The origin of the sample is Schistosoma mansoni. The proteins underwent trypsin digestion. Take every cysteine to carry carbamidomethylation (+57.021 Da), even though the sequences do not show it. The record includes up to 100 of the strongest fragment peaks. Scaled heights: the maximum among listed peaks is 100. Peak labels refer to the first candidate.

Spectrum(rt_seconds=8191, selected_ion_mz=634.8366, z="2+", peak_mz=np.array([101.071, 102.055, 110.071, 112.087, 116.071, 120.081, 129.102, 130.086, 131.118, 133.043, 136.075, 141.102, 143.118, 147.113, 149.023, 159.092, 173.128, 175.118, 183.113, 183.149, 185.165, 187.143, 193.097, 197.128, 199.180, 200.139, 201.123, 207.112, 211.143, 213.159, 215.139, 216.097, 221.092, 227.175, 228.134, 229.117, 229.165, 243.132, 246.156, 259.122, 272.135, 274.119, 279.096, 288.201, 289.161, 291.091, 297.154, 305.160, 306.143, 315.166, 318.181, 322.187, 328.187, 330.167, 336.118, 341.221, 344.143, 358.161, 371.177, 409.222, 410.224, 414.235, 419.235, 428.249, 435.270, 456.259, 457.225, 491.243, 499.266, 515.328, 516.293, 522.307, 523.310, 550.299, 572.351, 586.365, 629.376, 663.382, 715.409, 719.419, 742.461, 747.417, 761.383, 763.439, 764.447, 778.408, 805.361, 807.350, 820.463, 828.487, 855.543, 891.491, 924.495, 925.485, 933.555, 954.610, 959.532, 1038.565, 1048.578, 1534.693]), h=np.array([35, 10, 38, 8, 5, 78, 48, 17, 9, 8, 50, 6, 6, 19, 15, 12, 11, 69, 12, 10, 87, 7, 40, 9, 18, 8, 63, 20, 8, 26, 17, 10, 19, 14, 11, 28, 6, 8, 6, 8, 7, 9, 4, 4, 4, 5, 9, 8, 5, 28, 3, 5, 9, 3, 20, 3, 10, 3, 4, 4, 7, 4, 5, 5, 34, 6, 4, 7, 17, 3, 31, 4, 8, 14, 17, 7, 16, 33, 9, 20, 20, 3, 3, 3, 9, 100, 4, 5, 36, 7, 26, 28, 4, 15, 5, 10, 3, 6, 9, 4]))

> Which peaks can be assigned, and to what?
  112.09 imm(R-NH3)
  120.08 imm(F)
  136.08 imm(Y)
  175.12 y1
  193.10 a2
  221.09 b2
  272.14 y2-NH3
  289.16 y2
  306.14 TFG internal
  318.18 FGL internal
  330.17 DIT internal
  336.12 b3
  515.33 y4
  572.35 y5
  719.42 y6
  820.46 y7
  933.56 y8
  1048.58 y9

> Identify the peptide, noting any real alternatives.
GYDITFGLINR (firm, 99%)

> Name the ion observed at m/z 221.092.
The signal at m/z 221.092 corresponds to b2, namely the first 2 residues (GY), charge 1+.